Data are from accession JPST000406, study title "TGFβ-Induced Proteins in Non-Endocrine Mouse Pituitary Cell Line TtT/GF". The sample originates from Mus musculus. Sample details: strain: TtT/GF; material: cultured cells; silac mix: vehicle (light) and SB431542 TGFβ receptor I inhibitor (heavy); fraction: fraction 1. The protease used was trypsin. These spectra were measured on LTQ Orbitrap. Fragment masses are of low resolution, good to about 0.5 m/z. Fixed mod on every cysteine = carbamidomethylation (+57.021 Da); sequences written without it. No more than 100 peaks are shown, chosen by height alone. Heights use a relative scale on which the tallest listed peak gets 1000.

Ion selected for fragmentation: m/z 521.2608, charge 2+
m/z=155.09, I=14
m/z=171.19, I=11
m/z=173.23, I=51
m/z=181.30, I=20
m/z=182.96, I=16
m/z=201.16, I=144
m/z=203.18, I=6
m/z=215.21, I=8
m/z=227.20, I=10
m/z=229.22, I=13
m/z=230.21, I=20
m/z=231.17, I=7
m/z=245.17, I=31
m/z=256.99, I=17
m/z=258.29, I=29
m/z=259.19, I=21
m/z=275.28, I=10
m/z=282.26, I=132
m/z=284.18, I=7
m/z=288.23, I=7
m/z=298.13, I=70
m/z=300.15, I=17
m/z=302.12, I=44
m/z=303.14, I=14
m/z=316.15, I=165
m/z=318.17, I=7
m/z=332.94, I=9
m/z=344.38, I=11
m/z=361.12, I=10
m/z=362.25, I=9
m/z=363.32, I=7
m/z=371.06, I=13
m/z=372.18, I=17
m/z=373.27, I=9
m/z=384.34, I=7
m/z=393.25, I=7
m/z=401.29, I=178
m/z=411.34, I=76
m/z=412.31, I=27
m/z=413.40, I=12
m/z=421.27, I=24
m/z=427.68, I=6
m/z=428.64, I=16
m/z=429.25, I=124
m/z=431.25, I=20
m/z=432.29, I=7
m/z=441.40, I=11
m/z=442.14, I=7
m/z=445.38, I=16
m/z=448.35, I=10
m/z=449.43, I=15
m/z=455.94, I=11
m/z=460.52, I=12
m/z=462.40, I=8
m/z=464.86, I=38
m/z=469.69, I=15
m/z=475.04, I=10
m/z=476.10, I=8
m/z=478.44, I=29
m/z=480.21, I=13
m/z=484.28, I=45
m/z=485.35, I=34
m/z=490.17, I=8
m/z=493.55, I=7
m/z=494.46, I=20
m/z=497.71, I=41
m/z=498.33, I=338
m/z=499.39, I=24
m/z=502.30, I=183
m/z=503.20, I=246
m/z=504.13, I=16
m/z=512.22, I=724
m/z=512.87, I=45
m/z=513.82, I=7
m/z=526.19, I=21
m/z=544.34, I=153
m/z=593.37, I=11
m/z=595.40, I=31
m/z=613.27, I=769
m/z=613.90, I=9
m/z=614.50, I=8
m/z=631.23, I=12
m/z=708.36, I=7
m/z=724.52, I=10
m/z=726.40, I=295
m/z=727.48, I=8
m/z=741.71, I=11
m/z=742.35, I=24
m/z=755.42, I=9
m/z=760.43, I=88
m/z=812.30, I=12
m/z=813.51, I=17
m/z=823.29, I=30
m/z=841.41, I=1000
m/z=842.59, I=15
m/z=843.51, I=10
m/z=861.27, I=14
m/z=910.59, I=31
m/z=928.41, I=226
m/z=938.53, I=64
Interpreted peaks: y2 +TR(+6.02) at 282.26, y4 +SE at 498.33, y5 +D at 613.27, y6 +L at 726.40, y7 +D at 841.41, y7²⁺ at 421.27, y8 +S at 928.41, y8²⁺ at 464.86, b2 +LS at 201.16, b3 +D at 316.15, b4 +L at 429.25, b5 +D at 544.34, b7 +SE at 760.43, y5-H2O at 595.40, y8-H2O at 910.59, b3-H2O at 298.13, b5-H2O at 526.19, b7-H2O at 742.35, a2 at 173.23, a4 at 401.29, parent-H2O²⁺ at 512.22, y4 iso1 at 499.39, y6 iso1 at 727.48, y7 iso1 at 842.59
Top hit: LSDLDSETR(+6.02) (99%)
Modified residues: a heavy SILAC label on R9
Chemical formula: C35[13C]6H70N12O19
Theoretical neutral mass: 1040.5081 Da
Matched intensity: 74%
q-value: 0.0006
Protein: Nuclear migration protein nudC (Nudc, O35685)
Position in protein: 277-285
Species: Mus musculus